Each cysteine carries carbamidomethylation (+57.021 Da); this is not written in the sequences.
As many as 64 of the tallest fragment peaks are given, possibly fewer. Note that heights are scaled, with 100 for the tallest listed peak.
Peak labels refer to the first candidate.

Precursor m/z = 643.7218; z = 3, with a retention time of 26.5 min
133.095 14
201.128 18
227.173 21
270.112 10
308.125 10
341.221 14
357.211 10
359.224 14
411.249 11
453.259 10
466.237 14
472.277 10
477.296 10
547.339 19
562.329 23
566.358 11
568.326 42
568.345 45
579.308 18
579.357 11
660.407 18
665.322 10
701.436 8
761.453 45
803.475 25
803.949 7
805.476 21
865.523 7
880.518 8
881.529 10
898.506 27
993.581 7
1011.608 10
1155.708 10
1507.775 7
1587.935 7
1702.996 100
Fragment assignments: 1702.996 (y(16)+); 761.453 (y(7)+); 898.506 (y(8)+); 803.475 (y(15)++); 227.173 (b(2)+); 805.476 (b(8)+); 660.407 (y(6)+); 1011.608 (y(9)+); 993.581 (y(9)-H2O+); 1587.935 (y(15)-H2O+)
Interpretation: ILPPDGVLLLHTITGLTR (probable)
Modifications: none; Monoisotopic mass: 1928.1459 Da; Precursor error: -1.2 ppm; Explained intensity: 42%; Bonds covered: 7 of 17; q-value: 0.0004; Measured neutral mass: 1928.144 Da; Order not shown by the fragments: P4-L8, I13-R18

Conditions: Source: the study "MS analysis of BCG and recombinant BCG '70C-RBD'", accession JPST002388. Conditions of this sample: organism: Mycobacterium bovis BCG; medium: Sauton medium; extract: SDS-PAGE gel band, in-gel trypsin digest. For digestion, trypsin was used. Run on TripleTOF 5600.